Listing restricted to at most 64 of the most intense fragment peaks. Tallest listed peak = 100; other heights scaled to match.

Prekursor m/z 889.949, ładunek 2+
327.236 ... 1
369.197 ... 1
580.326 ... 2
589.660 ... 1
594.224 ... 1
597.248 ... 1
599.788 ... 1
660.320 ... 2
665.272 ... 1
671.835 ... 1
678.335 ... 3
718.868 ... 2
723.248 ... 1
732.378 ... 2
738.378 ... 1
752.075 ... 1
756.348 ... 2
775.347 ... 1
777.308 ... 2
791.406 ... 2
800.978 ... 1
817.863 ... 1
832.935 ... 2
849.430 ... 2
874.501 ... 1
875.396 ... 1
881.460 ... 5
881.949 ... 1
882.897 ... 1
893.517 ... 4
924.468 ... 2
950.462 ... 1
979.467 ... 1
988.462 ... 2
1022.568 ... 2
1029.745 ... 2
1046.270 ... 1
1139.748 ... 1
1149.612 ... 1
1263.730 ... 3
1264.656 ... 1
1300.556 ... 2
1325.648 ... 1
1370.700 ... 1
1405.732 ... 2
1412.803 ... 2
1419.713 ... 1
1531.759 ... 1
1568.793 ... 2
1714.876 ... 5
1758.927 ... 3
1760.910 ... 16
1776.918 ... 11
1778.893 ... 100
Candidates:
- NPEISHLLNNPDIM(ox)R 0.90
PTMs: oxidation on M14; Calculated monoisotopic mass: 1777.8781 Da; Matched intensity: 51%; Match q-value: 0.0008; Species: Homo sapiens
Peaks accounted for:
b6-H2O	660.320
b7	791.406
y14^2	832.935
y7	875.396
y11	1325.648
parent	1778.893

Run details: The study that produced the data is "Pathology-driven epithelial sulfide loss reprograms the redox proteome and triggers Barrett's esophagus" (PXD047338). In terms of species, the sample is from Homo sapiens. Recorded for this sample: material: esophageal biopsy. Proteins were cut into peptides with trypsin. Analysis was carried out on timsTOF Pro 2.